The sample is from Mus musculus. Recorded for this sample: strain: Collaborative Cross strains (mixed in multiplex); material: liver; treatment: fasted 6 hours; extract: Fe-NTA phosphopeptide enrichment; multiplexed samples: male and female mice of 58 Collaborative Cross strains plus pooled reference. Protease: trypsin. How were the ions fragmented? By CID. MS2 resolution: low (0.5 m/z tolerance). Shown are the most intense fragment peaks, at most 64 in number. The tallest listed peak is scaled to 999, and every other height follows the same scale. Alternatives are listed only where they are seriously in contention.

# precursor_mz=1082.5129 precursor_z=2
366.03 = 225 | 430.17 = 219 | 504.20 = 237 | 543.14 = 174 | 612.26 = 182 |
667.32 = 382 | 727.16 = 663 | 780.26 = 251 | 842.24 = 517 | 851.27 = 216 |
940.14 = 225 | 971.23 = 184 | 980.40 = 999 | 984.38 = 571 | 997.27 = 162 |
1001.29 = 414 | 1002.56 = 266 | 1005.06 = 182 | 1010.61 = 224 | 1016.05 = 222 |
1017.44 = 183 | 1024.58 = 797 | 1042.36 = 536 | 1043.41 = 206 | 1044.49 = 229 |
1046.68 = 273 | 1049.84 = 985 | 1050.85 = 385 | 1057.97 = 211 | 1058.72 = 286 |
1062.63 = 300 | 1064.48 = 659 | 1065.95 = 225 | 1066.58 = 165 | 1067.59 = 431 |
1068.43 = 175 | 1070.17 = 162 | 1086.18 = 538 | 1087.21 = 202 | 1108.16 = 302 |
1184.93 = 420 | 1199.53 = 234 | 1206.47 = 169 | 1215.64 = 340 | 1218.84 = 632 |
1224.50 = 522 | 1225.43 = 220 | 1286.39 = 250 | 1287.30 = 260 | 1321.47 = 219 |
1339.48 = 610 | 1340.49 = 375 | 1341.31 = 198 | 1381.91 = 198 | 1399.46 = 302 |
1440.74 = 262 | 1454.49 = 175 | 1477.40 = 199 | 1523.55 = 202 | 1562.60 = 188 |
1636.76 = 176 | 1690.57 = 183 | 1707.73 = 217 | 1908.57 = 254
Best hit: [TMT6plex]-EAIS[Phospho]DDEDEALYQK[TMT6plex] (0.99)
Modifications: a TMT 6/10/11-plex tag on the N-terminus, phosphorylation on S4 and a TMT 6/10/11-plex tag on K14
Chemical formula: C84[13C]8H145N18[15N]2O37P
Error: +4.0 ppm
Bonds covered: 10 of 13
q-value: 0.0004
From protein: Transport and Golgi organization protein 6 homolog (Tango6, Q8C3S2)
Location: 558-571
Neutral mass: 2163.011 Da
Residues whose order the peaks leave open: E1-A2, E7-D8, Q13-K14
Ions assigned: 430.17 is b2 | 504.20 is y2 | 543.14 is b3 | 612.26 is b4-98 | 667.32 is y3 | 727.16 is b5-98 | 780.26 is y4 | 842.24 is b6-98 | 851.27 is y5 | 940.14 is b6 | 971.23 is b7-98 | 980.40 is y6 | 1086.18 is b8-98 | 1087.21 is b8-98 isotope | 1206.47 is y8-18 | 1224.50 is y8 | 1225.43 is y8 isotope | 1286.39 is b10-98 | 1321.47 is y9-18 | 1339.48 is y9 | 1340.49 is y9 isotope | 1399.46 is b11-98 | 1454.49 is y10 | 1523.55 is y11-98 | 1562.60 is b12-98 | 1636.76 is y12-98 | 1690.57 is b13-98 | 1707.73 is y13-98